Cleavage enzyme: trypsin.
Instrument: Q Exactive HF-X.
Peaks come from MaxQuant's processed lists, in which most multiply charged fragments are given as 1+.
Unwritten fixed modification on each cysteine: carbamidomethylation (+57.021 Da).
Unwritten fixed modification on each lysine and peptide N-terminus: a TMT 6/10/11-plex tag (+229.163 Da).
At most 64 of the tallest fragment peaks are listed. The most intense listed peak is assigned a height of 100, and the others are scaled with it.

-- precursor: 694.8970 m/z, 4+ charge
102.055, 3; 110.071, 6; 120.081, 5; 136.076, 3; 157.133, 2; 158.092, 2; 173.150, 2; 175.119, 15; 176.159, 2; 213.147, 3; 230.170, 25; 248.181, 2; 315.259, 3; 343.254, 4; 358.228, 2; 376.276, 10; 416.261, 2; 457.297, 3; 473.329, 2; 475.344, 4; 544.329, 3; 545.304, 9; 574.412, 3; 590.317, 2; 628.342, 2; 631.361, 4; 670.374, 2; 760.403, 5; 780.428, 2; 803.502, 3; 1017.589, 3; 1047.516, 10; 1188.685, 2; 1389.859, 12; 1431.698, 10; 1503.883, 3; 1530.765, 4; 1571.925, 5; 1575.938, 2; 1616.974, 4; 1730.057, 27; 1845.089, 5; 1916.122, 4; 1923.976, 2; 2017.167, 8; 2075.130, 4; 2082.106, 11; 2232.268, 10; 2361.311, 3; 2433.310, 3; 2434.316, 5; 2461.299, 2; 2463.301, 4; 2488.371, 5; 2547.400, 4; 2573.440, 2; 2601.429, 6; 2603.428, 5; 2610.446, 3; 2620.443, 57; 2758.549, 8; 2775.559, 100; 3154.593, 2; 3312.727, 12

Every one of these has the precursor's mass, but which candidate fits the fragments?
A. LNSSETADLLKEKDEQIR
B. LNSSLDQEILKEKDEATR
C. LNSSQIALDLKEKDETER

A
Matched ions (b and y): 19 for A, 6 for B and 6 for C.

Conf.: very strong
Explained peaks: 1730.057 is y10; 230.170 is intact tag; 175.119 is y1; 2232.268 is b14; 1047.516 is b8; 545.304 is y4; 2017.167 is y13; 2434.316 is y17; 760.403 is b5; 1845.089 is y11; 343.254 is b1; 1616.974 is y9; 1916.122 is y12; 631.361 is b4; 102.055 is imm E; 2361.311 is b15; 457.297 is b2; 315.259 is a1; 544.329 is b3; 1017.589 is y6; 1503.883 is y8; 416.261 is y3; 158.092 is y1-17